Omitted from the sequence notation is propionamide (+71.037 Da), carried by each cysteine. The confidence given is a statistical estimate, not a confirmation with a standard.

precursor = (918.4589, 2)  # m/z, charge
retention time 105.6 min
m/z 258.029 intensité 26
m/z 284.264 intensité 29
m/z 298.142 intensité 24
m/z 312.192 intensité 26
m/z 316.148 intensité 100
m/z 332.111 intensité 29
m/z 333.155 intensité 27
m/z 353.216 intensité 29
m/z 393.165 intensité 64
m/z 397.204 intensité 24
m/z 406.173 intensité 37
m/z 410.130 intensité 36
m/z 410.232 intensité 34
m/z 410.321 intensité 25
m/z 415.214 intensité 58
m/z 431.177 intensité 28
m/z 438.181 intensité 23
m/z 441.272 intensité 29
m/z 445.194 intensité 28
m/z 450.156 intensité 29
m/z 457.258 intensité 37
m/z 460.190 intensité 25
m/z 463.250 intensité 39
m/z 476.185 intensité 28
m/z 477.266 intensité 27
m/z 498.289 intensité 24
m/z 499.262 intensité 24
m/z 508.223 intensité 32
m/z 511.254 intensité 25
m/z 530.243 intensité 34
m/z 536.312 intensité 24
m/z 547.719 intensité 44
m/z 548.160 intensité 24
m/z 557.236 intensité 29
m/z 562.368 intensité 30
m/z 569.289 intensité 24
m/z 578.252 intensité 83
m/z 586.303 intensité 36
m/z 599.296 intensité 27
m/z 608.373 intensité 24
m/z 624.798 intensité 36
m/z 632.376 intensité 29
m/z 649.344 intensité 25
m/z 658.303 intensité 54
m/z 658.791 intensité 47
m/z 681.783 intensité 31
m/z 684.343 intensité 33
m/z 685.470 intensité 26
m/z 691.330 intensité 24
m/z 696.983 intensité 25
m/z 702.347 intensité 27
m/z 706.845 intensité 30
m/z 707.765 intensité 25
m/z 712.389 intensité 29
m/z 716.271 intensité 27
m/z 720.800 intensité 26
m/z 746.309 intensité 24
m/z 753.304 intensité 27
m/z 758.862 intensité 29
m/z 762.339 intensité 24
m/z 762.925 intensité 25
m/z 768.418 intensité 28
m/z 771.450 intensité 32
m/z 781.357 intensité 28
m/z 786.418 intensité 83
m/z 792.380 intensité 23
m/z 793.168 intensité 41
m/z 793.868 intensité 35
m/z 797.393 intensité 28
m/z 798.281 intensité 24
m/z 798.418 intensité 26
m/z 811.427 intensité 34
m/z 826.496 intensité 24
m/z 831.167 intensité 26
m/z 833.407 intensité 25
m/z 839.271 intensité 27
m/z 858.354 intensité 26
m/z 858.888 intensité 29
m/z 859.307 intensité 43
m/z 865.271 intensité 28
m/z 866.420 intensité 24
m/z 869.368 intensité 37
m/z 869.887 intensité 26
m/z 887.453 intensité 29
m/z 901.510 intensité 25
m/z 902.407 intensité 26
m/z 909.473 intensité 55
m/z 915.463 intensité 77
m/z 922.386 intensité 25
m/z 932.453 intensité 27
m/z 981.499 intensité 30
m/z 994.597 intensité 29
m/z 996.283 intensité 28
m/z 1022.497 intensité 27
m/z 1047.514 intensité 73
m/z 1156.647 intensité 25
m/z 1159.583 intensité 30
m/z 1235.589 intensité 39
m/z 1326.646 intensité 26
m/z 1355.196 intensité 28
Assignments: {"786.42": "y6", "915.46": "y7 +E", "1159.58": "y9 +LM", "316.15": "b3 +TDV", "415.21": "b4 +V", "530.24": "b5 +D", "397.20": "b4-H2O"}
Best candidate: TDVVDFLMETFIMFK
Reliability: strong
Mods: none | Elemental formula: C86H130N16O24S2 | Mass error: +8.0 ppm | Share of listed intensity explained: 12% | Backbone bonds with an ion: 6 of 14 | Source protein: Dedicator of cytokinesis protein 1 (DOCK1, Q14185) | Position in protein: 959-973 | Organism: Homo sapiens | Precursor neutral mass: 1834.903 Da

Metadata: Organism: Homo sapiens. The sample: material: cerebral cortex; clinical group: Alzheimer disease; extract: sarkosyl-insoluble fraction. Peptides were generated by digestion with trypsin. Instrument = timsTOF Pro.